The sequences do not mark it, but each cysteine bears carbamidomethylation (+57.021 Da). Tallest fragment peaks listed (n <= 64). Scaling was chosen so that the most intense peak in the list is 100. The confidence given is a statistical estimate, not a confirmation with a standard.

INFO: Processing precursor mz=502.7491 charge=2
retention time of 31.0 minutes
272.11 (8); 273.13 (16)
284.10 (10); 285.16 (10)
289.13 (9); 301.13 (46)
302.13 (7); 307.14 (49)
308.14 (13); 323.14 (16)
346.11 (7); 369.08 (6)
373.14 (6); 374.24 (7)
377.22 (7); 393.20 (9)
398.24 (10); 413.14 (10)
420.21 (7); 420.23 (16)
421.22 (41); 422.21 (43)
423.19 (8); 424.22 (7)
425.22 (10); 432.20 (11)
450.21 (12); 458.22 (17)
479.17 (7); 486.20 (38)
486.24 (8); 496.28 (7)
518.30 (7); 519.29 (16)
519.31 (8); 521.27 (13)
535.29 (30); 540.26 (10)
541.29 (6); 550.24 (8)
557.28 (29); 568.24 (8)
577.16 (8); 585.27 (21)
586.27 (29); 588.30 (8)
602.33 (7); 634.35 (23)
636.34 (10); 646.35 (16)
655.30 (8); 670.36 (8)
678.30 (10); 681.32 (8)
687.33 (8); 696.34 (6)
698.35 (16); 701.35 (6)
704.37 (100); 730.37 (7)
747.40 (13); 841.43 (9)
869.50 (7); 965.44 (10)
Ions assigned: {"y2": 307.14, "y3": 420.23, "y4": 519.29, "y6": 704.37, "y7": 841.43, "y7^2": 421.22, "b2": 301.13, "b4": 486.20, "b5": 585.27, "b6": 698.35, "y2-H2O": 289.13, "y6-NH3": 687.33, "b5-NH3": 568.24, "b6-NH3": 681.32, "a2": 273.13, "a5": 557.28, "a6": 670.36, "internal HGQ": 323.14, "internal GQVL": 398.24, "internal HGQV": 422.21}
Peptide call: YHGQVLCK
Assignment confidence: 98%
Modified residues: only the fixed ones
Elemental formula: C44H69N13O12S
Share of listed intensity explained: 53%
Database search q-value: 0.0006
Neutral mass: 1003.484 Da
Cleavage: one end was not made by the enzyme
Residues whose order the peaks leave open: G3-Q4, C7-K8

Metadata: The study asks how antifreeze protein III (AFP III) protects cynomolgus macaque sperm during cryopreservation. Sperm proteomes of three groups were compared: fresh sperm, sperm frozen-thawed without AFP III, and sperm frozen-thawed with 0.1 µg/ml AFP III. Digestion was done with trypsin. Instrument: timsTOF Pro.